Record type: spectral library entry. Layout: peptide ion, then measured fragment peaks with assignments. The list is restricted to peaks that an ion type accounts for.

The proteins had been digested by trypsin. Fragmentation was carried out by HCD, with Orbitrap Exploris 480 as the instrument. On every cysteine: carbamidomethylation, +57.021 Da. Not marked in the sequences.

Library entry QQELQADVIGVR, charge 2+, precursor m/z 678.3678
m=101.071 i=148 a1
m=102.055 i=69 Imm-E
m=175.119 i=207 y1
m=239.113 i=143 b2-H2O
m=240.097 i=465 b2-NH3
m=242.150 i=48 internal LQ
m=257.124 i=132 b2
m=331.208 i=271 y3
m=368.156 i=125 b3-H2O
m=369.139 i=591 b3-NH3
m=386.165 i=96 b3
m=444.291 i=170 y4
m=481.240 i=66 b4-H2O
m=482.224 i=202 b4-NH3
m=499.250 i=47 b4
m=543.360 i=259 y5
m=609.301 i=36 b5-H2O
m=610.281 i=55 b5-NH3
m=658.388 i=295 y6
m=669.362 i=999 precursor-H2O^2+
m=681.321 i=53 b6-NH3
m=729.424 i=760 y7
m=795.359 i=54 b7-H2O
m=796.352 i=47 b7-NH3
m=839.470 i=40 y8-H2O
m=840.458 i=139 y8-NH3
m=857.482 i=736 y8
m=970.566 i=376 y9
m=1099.609 i=497 y10
Chance of being right: 0.99

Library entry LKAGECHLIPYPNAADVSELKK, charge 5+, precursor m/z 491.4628
m=110.071 i=177 Imm-H
m=129.102 i=661 y1-H2O
m=136.076 i=999 Imm-Y
m=147.113 i=285 y1
m=445.254 i=200 y8^2+
m=455.234 i=347 b8^2+
m=469.202 i=172 internal PNAAD
m=480.770 i=162 y9^2+
m=511.776 i=849 b9^2+
m=537.794 i=161 y10^2+
m=560.301 i=424 b10^2+
m=577.807 i=253 y11-NH3^2+
m=586.316 i=616 y11^2+
m=604.367 i=383 y5
m=641.834 i=375 b11^2+
m=703.433 i=172 y6
m=818.459 i=361 y7
m=1022.542 i=263 b9
Chance of being right: 0.99

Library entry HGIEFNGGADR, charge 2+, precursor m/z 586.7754
m=102.055 i=56 Imm-E
m=110.071 i=999 Imm-H
m=112.087 i=75 Imm-R-NH3
m=120.081 i=88 Imm-F
m=167.094 i=71 a2
m=175.119 i=622 y1
m=195.087 i=481 b2
m=215.139 i=79 internal IE-CO
m=243.133 i=51 internal IE
m=290.158 i=73 b3-H2O
m=308.171 i=203 b3
m=437.213 i=78 b4
m=475.225 i=67 y5
m=577.769 i=124 precursor-H2O^2+
m=578.271 i=125 precursor-H2O^2+ isotope
m=589.267 i=98 y6
m=736.342 i=254 y7
m=865.376 i=340 y8
m=978.461 i=305 y9
m=1035.484 i=638 y10
Chance of being right: 0.99

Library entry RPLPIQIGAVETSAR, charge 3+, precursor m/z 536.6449
m=101.071 i=894 Imm-Q
m=102.055 i=84 Imm-E
m=175.119 i=477 y1
m=232.652 i=197 b4^2+
m=242.148 i=110 internal IGA
m=246.155 i=144 y2
m=254.160 i=135 b2
m=333.187 i=91 y3
m=353.226 i=184 b6^2+
m=367.244 i=353 b3
m=434.236 i=387 y4
m=438.273 i=111 b8^2+
m=563.278 i=632 y5
m=577.381 i=584 b5
m=662.346 i=407 y6
m=705.441 i=821 b6
m=733.385 i=311 y7
m=790.400 i=999 y8
m=875.538 i=106 b8
m=903.491 i=434 y9
m=946.592 i=202 b9
Chance of being right: 0.99